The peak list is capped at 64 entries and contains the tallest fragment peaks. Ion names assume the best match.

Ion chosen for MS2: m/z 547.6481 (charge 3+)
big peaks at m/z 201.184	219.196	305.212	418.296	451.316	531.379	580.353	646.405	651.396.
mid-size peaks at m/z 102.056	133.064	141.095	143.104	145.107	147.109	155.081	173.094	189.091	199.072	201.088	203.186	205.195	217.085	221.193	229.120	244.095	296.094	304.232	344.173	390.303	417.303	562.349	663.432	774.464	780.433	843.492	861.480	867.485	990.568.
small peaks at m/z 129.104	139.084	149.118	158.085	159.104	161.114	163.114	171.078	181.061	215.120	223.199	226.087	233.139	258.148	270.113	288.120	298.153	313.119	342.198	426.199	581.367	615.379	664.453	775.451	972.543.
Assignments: 451.316 [y1+ +K(itraq8)], 580.353 [y2+ +E], 651.396 [y3+ +A], 780.433 [y4+ +E], 418.296 [b1+ +(itraq8)-I], 531.379 [b2+ +L], 646.405 [b3+ +D], 774.464 [b4+ +Q], 562.349 [y2-H2O+], 843.492 [b5-H2O+], 390.303 [a1+], 201.088 [internal EA], 288.120 [internal SEA], 305.212 [cleaved tag]
Candidate: (itraq8)-ILDQSEAEK(itraq8)
Estimated confidence: very high, 99%
Not ruled out: -
Elemental formula: C57[13C]14H121N17[15N]2O24
Calculated mass: 1639.9242 Da
Mass error: -1.1 ppm
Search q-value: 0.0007
Source protein: Major vault protein (MVP, Q14764)
Location: 693-701
Precursor neutral mass: 1639.922 Da

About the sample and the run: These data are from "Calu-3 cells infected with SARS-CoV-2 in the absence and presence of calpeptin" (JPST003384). Organism(s): Homo sapiens. Recorded for this sample: strain: Calu-3; material: cells. The digest was prepared with trypsin. Mass spectrometer: TripleTOF 5600.